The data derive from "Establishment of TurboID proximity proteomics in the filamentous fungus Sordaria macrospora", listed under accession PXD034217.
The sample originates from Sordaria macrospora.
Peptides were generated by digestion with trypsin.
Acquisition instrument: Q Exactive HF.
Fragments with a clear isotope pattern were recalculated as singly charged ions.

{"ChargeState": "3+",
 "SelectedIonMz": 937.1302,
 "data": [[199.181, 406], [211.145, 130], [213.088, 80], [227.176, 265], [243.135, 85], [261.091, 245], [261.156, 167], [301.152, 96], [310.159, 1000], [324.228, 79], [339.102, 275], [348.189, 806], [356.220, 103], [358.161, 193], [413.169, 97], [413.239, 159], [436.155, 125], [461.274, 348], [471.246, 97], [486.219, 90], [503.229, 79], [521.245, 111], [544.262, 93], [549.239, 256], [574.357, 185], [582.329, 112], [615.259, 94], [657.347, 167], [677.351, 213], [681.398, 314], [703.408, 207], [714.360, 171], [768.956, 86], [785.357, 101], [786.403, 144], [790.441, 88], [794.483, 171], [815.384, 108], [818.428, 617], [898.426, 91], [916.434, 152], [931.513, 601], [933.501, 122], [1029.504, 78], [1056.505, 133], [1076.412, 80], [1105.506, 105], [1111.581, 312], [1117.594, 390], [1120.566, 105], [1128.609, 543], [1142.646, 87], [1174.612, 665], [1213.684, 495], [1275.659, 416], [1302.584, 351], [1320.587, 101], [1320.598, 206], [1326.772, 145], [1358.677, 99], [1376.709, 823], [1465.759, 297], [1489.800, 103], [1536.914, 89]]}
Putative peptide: LLETEAFED[Carbamidomethyl]NTITTGWLDELISNK, probability 45%; else LLETEAFE[Carbamidomethyl]DNTITTGWLDELISNK, probability 20%
Measured neutral mass: 2808.369 Da
Peak annotations, taking the likeliest candidate: {"199.18": "a2", "227.18": "b2", "243.14": "int LE", "261.16": "y2", "348.19": "y3", "356.22": "b3", "358.16": "int LDE", "461.27": "y4", "471.25": "int LDEL", "574.36": "y5", "657.35": "b6", "786.40": "b7-H2O", "818.43": "y7", "931.51": "y8", "1105.51": "b9", "1117.59": "y9", "1174.61": "y10", "1275.66": "y11", "1302.58": "b11-H2O", "1320.60": "b11", "1376.71": "y12", "1489.80": "y13"}